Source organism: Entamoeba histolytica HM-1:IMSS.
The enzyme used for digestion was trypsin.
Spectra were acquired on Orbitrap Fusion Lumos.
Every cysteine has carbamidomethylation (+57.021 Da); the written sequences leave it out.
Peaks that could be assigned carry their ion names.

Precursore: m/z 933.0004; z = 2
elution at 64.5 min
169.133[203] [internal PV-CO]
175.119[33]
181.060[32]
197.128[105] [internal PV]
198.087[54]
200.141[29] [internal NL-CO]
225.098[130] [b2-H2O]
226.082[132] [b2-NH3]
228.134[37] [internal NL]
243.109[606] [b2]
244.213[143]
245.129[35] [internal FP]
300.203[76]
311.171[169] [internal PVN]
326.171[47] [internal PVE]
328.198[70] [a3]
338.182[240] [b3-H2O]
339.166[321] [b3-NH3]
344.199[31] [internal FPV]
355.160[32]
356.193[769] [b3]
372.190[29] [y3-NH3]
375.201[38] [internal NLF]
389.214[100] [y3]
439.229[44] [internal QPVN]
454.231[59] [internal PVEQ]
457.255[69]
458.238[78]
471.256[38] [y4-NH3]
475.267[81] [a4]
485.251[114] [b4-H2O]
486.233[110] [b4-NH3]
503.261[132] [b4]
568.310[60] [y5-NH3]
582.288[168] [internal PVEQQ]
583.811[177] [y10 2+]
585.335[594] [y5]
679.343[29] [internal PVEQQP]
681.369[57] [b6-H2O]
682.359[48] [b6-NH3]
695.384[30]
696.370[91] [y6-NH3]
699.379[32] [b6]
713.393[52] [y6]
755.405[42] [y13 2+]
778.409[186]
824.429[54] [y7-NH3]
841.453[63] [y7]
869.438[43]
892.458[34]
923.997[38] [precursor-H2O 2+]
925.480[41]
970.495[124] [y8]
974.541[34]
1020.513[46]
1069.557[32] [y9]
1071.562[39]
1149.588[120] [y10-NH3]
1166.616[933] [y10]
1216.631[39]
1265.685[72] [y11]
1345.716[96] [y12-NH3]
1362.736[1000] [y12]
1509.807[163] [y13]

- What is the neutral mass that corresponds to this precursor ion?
  That works out to 1863.986 Da: (m/z − 1.00728) × 2.

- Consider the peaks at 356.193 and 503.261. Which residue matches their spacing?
  The gap is 147.068, which matches phenylalanine (F), residue mass 147.068.

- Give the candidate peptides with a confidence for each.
  #1 QNLFPVPVEQQPVNQK, 0.99

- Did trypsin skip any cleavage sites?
  No missed sites.

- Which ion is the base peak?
  m/z 1362.736 is y12: the last 12 residues (PVPVEQQPVNQK), charge 1+.

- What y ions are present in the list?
  y3, y5, y6, y7, y8, y9, y10, y11, y12 and y13.